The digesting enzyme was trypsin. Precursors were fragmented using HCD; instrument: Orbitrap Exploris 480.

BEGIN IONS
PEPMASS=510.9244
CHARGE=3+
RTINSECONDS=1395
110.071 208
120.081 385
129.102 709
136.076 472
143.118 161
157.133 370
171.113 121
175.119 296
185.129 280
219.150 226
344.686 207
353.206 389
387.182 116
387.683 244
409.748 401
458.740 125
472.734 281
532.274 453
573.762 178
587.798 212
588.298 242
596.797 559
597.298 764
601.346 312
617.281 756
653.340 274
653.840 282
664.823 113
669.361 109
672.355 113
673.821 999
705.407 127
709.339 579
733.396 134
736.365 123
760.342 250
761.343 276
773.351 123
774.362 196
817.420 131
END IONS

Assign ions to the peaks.
y1 +R	175.12
y7++	472.73
y9++ +SD	573.76
y10++ +S	617.28
y11++ +L	673.82
y12++ +A	709.34
b2 +LA	185.13
a2	157.13
imm(F)	120.08
imm(Y)	136.08

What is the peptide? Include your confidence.
LALSSDSSYRFER (confidence 0.99)

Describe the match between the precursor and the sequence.
Calculation gives m/z 510.9231, hence an error of +2.6 ppm.

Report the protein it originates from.
Phenylalanine--tRNA ligase beta subunit (pheT, B2UP38), residues 351 to 363.